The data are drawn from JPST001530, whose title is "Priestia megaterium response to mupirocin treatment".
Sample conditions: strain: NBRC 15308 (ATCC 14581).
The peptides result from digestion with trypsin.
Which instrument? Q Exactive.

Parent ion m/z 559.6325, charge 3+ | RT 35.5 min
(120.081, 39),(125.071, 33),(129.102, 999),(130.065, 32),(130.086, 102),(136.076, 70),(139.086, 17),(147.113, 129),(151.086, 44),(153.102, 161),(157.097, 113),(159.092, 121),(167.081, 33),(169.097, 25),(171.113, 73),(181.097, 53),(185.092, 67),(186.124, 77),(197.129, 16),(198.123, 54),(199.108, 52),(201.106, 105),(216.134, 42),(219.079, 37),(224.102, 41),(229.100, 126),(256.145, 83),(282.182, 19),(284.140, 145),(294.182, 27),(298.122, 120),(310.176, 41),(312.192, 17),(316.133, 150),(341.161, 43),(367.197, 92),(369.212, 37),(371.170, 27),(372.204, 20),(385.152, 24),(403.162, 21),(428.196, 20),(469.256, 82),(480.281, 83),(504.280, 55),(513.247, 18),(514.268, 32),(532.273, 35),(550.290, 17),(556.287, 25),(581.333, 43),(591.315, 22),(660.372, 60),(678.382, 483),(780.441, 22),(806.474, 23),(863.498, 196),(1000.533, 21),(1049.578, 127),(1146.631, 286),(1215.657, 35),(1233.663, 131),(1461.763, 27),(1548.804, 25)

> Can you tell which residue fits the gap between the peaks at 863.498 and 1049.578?
The interval measures 186.080 and matches tryptophan (W), residue mass 186.079.

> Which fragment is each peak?
y_1 = 147.113, y_2 = 310.176, y_3 = 367.197, y_4 = 480.281, y_5 = 581.333, y_6 = 678.382, y_7 = 806.474, y_8 = 863.498, y_9 = 1049.578, y_10 = 1146.631, y_11 = 1233.663, y_13 = 1461.763, b_2 = 216.134, b_3 2+ = 157.097, y_1-H2O = 129.102, y_1-NH3 = 130.086, y_6-H2O = 660.372, y_11-H2O = 1215.657, b_2-H2O = 198.123, b_2-NH3 = 199.108, b_5-H2O = 513.247, int(SP-H2O) = 167.081, int(LG) = 171.113, int(SP) = 185.092, int(GK) = 186.124, int(PM-CO) = 201.106, int(MS) = 219.079, int(PM) = 229.100, int(PW-CO) = 256.145, int(PW) = 284.140, int(PTL-H2O) = 294.182, int(SPM-H2O) = 298.122, int(PTL) = 312.192, int(SPM) = 316.133, int(PWG) = 341.161, int(PTLG) = 369.212, int(SPW) = 371.170, int(WGK) = 372.204, int(SPMS) = 403.162, int(SPWG) = 428.196, int(PWGK) = 469.256, int(PTLGY) = 532.273, immonium Y = 136.076, immonium W = 159.092

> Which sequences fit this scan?
KSPMSPWGKPTLGYK (99%)

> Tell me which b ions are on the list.
b2 and b3.

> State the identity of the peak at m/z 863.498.
m/z 863.498 is assigned as y_8, that is, the last 8 residues (GKPTLGYK), charge 1+.

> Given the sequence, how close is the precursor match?
Theoretical m/z 559.6325; mass error 0.0 ppm.